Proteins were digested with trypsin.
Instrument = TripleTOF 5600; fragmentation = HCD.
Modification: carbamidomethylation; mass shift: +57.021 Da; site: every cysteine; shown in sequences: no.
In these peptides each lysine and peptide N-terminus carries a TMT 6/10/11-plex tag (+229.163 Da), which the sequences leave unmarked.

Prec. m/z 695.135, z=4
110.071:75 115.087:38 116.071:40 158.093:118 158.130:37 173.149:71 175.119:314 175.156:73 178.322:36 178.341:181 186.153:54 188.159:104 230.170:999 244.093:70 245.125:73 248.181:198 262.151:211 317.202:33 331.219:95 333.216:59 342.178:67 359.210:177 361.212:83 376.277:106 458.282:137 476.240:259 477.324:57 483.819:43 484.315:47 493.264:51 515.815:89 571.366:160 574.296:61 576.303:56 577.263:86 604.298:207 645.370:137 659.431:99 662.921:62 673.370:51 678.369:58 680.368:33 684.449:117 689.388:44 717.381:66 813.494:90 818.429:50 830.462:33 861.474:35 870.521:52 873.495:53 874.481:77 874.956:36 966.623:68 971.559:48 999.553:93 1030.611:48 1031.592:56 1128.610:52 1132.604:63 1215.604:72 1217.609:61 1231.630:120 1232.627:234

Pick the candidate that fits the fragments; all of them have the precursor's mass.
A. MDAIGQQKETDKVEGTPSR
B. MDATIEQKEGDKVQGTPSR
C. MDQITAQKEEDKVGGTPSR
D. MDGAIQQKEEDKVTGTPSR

The answer is C. The number of matched b and y ions is 7 for A, 5 for B, 11 for C and 7 for D.

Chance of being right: 0.99
Fragment annotation: y1-NH3 at 158.093, y1 at 175.119, cleaved tag at 230.170, y2-NH3 at 245.125, y2 at 262.151, a1 at 333.216, y3-NH3 at 342.178, y3 at 359.210, b1 at 361.212, b2 at 476.240, y8 2+ at 515.815, y6 at 574.296, a3 at 576.303, b3 at 604.298, y7 at 673.370, a4 at 689.388, b4 at 717.381, b5 at 818.429